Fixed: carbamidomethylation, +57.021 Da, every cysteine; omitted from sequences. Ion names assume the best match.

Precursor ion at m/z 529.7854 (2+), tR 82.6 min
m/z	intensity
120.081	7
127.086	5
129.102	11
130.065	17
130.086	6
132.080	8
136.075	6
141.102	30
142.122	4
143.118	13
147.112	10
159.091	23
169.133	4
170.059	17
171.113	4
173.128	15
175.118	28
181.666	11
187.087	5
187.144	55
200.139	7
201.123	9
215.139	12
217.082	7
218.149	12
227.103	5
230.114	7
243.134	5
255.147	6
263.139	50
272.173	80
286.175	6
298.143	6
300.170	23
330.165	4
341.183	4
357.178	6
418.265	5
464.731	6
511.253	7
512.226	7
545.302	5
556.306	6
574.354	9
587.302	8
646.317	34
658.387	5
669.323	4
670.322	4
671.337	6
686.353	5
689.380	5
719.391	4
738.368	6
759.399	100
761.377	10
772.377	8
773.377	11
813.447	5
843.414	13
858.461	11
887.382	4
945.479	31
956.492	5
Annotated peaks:
175.118 y1
646.317 y5
759.399 y6
945.479 y7
300.170 b2
464.731 y7-NH3²⁺
272.173 a2
357.178 internal-LDQ
159.091 immonium W
Candidate: IWLDQIDR
Confidence in the match: 0.95
Chemical formula: C48H75N13O14
Intensity explained: 39%
Organism: Mycobacterium tuberculosis

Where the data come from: Species of origin: Mycobacterium tuberculosis H37Rv. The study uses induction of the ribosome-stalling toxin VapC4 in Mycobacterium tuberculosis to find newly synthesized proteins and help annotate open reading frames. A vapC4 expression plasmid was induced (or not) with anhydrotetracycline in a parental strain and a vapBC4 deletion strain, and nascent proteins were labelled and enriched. The peptides result from digestion with trypsin. Measurements were performed with Orbitrap Eclipse as the instrument.